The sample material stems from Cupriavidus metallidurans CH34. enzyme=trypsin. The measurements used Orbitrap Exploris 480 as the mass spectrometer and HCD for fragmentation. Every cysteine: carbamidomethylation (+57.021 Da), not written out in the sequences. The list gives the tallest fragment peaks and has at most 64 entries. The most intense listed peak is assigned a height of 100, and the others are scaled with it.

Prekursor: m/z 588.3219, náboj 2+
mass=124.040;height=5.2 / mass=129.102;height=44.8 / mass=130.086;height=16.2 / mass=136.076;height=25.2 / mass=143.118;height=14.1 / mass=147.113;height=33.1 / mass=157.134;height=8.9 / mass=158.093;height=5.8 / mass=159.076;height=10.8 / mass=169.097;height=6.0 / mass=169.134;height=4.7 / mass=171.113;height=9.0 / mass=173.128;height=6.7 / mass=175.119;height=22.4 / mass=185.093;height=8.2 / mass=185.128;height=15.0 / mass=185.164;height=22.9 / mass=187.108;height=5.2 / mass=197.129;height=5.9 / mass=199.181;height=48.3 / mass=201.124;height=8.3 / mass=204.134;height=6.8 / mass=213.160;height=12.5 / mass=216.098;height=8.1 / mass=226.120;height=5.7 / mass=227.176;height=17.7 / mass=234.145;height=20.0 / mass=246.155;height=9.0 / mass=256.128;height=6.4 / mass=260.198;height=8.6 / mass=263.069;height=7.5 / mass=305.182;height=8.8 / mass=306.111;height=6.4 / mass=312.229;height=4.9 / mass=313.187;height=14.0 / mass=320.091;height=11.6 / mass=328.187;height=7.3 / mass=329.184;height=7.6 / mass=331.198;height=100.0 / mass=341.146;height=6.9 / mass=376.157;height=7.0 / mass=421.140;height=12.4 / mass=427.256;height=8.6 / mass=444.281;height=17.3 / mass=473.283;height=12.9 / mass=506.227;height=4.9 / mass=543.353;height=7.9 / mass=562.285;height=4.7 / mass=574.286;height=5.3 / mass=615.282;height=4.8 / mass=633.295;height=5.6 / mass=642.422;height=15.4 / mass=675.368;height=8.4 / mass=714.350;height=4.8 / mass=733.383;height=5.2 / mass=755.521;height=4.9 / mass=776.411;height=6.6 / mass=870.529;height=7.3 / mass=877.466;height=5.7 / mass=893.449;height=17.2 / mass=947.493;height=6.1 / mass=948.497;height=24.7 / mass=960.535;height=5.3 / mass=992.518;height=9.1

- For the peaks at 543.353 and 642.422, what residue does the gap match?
  Gap of 99.069 observed, consistent with residue mass 99.068 for valine (V).

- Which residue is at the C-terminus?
  K, lysine.

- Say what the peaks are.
  147.113: y1 +K, 234.145: y2 +S, 331.198: y3 +P, 444.281: y4 +I, 543.353: y5 +V, 642.422: y6 +V, 870.529: y8 +DL, 159.076: b2 +TG, 306.111: b3 +M(+15.99), 421.140: b4 +D, 633.295: b6 +LV, 129.102: y1-H2O, 130.086: y1-NH3, 313.187: y3-H2O, 427.256: y4-NH3, 615.282: b6-H2O, 714.350: b7-H2O, 312.229: int. LVV, 320.091: int. GM(+15.99)D, 328.187: int. DLV, 376.157: int. M(+15.99)DL

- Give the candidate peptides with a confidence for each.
  TGM(+15.99)DLVVIPSK (almost certain)

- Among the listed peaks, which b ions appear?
  b2, b3, b4 and b6.

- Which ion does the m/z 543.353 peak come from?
  The m/z 543.353 peak is y5, meaning the last 5 residues (VIPSK), charge 1+.